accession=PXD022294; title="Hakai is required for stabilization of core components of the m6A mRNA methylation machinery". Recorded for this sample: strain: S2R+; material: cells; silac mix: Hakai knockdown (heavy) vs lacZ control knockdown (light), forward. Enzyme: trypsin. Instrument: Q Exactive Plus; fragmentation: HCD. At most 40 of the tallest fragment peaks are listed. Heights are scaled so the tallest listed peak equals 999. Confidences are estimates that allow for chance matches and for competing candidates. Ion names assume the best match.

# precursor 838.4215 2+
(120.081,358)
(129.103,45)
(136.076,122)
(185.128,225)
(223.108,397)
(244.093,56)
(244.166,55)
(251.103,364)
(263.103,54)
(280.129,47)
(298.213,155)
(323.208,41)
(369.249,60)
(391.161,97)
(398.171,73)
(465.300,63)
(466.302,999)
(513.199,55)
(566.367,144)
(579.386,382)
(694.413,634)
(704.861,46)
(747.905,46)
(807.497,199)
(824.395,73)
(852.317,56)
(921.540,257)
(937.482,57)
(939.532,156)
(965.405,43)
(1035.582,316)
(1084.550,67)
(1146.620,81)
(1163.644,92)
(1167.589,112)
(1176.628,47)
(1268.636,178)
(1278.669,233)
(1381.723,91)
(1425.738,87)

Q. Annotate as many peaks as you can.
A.
y1	185.128
y2	298.213
y3	369.249
y4	466.302
y5	579.386
y6	694.413
y7	807.497
y8	921.540
y9	1035.582
y10	1163.644
y11	1278.669
y12	1425.738
b2	251.103
b3	398.171
b4	513.199
y10-NH3	1146.620
y12-NH3^2+	704.861
b7-NH3	852.317
b8-NH3	965.405
a2	223.108
int. DQ	244.093
int. FD	263.103
int. FDQ	391.161
Imm-F	120.081
Imm-Y	136.076

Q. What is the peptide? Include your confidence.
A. SYFDQNNIDLPALR[Label:13C(6)15N(4)]
How sure: 99%

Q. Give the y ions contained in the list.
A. y1, y2, y3, y4, y5, y6, y7, y8, y9, y10, y11 and y12.

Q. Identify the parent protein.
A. Nuclear pore complex protein Nup75 (Nup75, A1YK02), residues 390 to 403 (other genes whose proteins hold it: 1).

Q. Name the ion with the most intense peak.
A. Assignment for m/z 466.302: y4, i.e. the last 4 residues (PALR), charge 1+.